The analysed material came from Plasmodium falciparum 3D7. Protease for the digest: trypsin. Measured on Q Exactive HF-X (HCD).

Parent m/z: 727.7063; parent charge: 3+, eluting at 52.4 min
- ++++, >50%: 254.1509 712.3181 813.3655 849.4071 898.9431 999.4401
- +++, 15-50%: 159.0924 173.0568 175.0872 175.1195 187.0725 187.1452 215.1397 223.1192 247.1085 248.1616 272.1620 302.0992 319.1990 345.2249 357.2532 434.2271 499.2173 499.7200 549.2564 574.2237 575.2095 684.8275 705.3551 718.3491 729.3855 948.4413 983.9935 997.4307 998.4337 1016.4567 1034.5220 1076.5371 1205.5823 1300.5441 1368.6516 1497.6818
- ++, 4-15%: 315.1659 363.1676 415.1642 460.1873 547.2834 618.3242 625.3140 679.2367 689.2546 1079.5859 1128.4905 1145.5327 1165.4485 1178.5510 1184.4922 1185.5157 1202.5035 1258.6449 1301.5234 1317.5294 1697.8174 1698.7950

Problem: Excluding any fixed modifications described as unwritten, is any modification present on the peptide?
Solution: The answer is no.

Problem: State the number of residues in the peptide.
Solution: Its length is 20 residues.

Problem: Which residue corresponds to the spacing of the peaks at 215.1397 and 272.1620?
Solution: Difference 57.0223, in line with glycine (G) (residue mass 57.0215).

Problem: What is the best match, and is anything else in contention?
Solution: LTGIVSIEYEKNESASDAVR - near certain, 99%

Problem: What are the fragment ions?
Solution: y1 = 175.1195, a2 = 187.1452, b2 = 215.1397, b3-18 = 254.1509, b3 = 272.1620, y3 = 345.2249, y5 = 547.2834, y6 = 618.3242, y12^2 = 684.8275, y7 = 705.3551, y15^2 = 849.4071, y16^2 = 898.9431, y9 = 948.4413, y18^2 = 983.9935, y19^2 = 1034.5220, y10 = 1076.5371, y11 = 1205.5823, y12 = 1368.6516, y13 = 1497.6818, y15 = 1697.8174